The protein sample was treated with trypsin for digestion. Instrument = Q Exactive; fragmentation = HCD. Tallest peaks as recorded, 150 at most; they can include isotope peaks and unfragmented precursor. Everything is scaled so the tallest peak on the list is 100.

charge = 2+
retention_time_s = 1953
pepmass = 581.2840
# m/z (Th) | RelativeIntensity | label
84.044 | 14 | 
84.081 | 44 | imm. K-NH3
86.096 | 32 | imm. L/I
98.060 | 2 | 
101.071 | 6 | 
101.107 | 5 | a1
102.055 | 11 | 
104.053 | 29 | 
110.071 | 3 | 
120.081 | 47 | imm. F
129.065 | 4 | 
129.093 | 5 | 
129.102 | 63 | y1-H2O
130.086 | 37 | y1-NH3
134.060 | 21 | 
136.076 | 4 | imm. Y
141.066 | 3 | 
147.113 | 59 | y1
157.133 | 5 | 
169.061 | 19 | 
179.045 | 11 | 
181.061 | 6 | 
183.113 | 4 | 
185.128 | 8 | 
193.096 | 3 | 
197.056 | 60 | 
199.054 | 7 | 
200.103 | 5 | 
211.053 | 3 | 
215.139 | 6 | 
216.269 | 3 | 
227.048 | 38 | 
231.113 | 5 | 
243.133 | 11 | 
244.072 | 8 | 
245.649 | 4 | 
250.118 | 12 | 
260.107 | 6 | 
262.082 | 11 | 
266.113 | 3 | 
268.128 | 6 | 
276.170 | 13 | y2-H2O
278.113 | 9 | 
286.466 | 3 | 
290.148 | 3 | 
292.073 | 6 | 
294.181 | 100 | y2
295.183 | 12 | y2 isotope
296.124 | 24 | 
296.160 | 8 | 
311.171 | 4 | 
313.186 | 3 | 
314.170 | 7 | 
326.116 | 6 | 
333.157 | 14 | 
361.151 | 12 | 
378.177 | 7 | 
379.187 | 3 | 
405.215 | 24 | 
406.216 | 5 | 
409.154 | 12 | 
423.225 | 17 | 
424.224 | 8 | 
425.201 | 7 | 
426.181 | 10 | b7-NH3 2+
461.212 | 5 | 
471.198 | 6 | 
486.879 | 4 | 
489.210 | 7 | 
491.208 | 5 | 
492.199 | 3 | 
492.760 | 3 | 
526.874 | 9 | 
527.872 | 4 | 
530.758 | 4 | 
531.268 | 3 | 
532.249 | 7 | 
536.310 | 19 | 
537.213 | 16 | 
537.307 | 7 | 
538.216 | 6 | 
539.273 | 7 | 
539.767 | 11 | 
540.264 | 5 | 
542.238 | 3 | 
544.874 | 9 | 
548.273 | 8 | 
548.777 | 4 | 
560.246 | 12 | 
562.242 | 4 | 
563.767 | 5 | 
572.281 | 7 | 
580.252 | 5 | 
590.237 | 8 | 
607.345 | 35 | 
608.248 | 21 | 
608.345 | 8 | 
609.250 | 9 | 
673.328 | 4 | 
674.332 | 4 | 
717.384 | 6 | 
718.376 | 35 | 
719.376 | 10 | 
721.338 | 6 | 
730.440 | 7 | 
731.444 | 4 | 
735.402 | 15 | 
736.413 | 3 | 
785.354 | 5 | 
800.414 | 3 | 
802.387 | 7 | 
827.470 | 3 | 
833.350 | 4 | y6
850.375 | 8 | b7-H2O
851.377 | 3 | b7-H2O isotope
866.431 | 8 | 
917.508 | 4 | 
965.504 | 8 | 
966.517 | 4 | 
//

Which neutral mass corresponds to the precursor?
Take the m/z, subtract 1.00728, multiply what remains by 2, and you get 1160.553 Da.

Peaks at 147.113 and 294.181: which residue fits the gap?
Observed 147.068, residue mass 147.068, matched to phenylalanine (F).

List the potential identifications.
KSIC[Carbamidomethyl]TYDFK
Match confidence: 99%

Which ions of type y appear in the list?
y1, y2 and y6.

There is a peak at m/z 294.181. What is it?
The peak at m/z 294.181 is assigned to y2, which represents the last 2 residues (FK), charge 1+.

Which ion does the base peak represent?
Ion y2 is the peak at m/z 294.181: the last 2 residues (FK), charge 1+.